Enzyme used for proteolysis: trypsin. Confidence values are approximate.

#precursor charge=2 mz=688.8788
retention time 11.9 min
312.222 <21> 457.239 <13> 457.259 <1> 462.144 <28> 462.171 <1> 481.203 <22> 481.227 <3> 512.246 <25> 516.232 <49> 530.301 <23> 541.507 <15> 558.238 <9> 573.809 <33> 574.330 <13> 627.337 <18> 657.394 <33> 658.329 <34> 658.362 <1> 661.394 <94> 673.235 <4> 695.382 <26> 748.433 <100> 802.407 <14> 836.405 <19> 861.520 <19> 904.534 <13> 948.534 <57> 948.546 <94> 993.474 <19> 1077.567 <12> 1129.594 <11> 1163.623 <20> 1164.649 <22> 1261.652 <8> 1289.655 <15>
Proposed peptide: VNSQSLSPYLLR (prob. 90%)
Modified residues: none | Bond coverage: 5 of 11 | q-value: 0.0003
Annotation: 516.232: b5 | 530.301: y9-NH3++ | 573.809: y10-NH3++ | 661.394: y5 | 748.433: y6 | 861.520: y7 | 948.546: y8 | 1163.623: y10